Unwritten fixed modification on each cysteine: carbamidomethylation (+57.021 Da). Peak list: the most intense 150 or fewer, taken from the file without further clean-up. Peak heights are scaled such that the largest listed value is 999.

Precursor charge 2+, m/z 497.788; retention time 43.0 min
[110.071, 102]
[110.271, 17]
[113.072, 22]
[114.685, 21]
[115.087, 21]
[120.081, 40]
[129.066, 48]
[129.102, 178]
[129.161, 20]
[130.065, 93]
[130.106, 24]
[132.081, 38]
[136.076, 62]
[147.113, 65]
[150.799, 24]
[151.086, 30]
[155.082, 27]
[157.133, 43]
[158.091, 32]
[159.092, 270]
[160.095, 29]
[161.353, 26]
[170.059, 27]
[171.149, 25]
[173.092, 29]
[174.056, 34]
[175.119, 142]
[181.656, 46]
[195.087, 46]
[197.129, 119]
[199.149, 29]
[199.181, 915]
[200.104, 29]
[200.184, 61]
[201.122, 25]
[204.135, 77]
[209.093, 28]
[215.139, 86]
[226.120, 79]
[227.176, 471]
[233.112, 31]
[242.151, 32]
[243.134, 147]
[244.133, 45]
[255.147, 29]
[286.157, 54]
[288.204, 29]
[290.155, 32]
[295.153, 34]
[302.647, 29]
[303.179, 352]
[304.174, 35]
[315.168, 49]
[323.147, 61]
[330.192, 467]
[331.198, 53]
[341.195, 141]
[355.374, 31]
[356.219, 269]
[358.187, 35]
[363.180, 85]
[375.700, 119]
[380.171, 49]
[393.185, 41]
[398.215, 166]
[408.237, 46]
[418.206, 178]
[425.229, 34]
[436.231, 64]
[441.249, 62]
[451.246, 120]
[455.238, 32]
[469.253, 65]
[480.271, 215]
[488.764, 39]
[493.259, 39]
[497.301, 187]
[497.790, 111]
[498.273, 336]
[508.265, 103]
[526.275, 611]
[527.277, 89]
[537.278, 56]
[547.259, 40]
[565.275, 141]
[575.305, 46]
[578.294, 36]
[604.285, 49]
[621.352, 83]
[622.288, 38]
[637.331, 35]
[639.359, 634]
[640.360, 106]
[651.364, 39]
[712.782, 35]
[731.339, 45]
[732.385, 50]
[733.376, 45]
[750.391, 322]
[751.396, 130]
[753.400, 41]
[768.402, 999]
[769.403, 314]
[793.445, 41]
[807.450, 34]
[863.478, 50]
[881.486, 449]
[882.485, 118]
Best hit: ILELGAGHGK (99%)
Calculated monoisotopic mass: 993.5607 Da; Share of listed intensity explained: 58%; Source protein: Conserved protein (Rv1978, O53979); Residues: 82-91; Protein's organism: Mycobacterium tuberculosis; Order not fixed by the main ion series: none
Assignments: 768.402 y8, 199.181 a2, 639.359 y7, 526.275 y6, 227.176 b2, 881.486 y9, 750.391 y8-H2O, 769.403 y8 isotope, 356.219 b3, 129.102 y1-H2O, 398.215 y4, 243.134 internal LE, 341.195 y3, 751.396 y8-H2O isotope, 375.700 y8-H2O^2+, 882.485 y9 isotope, 497.790 precursor^2+, 640.360 y7 isotope, 110.071 imm(H), 527.277 y6 isotope, 215.139 internal LE-CO, 204.135 y2, 469.253 y5, 147.113 y1, 441.249 y9^2+, 200.184 a2 isotope, 323.147 internal GAGH, 863.478 y9-H2O, 129.066 internal GA, 195.087 internal GH, 242.151 internal LGA, 130.106 y1-H2O isotope

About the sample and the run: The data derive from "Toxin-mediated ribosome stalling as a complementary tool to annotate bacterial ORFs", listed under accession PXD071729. The sample derives from Mycobacterium tuberculosis H37Rv. Proteins were subjected to digestion with trypsin. Mass spectrometer: Orbitrap Eclipse.